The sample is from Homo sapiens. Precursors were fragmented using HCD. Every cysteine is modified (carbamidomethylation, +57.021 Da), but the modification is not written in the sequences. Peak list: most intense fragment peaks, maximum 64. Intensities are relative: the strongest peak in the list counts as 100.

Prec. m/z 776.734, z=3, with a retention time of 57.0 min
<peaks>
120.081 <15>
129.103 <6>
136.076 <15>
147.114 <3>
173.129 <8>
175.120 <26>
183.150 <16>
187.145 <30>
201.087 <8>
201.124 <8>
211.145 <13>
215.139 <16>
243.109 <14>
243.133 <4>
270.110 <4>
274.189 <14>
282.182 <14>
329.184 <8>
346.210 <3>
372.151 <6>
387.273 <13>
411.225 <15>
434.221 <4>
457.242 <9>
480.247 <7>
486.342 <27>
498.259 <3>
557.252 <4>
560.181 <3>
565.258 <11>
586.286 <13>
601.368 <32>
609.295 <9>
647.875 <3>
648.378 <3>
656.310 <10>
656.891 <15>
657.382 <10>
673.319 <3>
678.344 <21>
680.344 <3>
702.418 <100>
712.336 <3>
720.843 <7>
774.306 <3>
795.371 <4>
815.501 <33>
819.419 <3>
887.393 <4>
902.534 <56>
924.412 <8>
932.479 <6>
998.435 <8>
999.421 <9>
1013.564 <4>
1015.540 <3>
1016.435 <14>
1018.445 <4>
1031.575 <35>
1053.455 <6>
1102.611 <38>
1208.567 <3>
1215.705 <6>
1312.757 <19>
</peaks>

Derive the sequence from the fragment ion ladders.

The precursor at m/z 776.734 with charge 3+ has a neutral mass of 2327.180 Da.

y ions in order from the C-terminus, measured from water plus a proton (19.018):
y1 175.120: +156.102 = R
y2 274.189: +99.069 = V
y3 387.273: +113.084 = L/I
y4 486.342: +99.069 = V
y5 601.368: +115.026 = D
y6 702.418: +101.050 = T
y7 815.501: +113.083 = L/I
y8 902.534: +87.033 = S
y9 1031.575: +129.041 = E
y10 1102.611: +71.036 = A
y11 1215.705: +113.094 = L/I
y12 1312.757: +97.052 = P
Intact peptide (MH+) less the final y ion: 1015.43 = an unresolved gap

We read the b series from the N-terminus, starting from a proton (1.007):
b? 774.306: +773.299 = an unresolved gap
b? 887.393: +113.087 = L/I
b? 1016.435: +129.042 = E

That gives {773.299}LEPLAESLTDVLVR; these steps do not settle the rest. Read L as L or I.

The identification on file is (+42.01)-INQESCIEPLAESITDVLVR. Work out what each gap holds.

The gap of 773.299 is (+42.01)-INQESC(+57.02), calculated 773.301.
Total: 2327.168 Da calculated, 2327.180 Da from the precursor.

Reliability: high
Interpreted peaks:
ion	m/z
int(SI-CO)	173.129
y1	175.120
int(PL-CO)	183.150
int(IT-CO)	187.145
int(AE)	201.087
int(SI)	201.124
int(PL)	211.145
int(IT)	215.139
int(NQ)	243.109
int(IE)	243.133
y2	274.189
int(PLA)	282.182
int(NQE)	372.151
y3	387.273
int(EPLA)	411.225
y4	486.342
int(PLAES)	498.259
y5	601.368
y12-H2O²⁺	647.875
y12-H2O²⁺+i	648.378
y6	702.418
b6	774.306
y7	815.501
b7	887.393
y8	902.534
b8-H2O	998.435
b8-NH3	999.421
y9-H2O	1013.564
b8	1016.435
y9	1031.575
y10	1102.611
b10-H2O	1208.567
y11	1215.705
y12	1312.757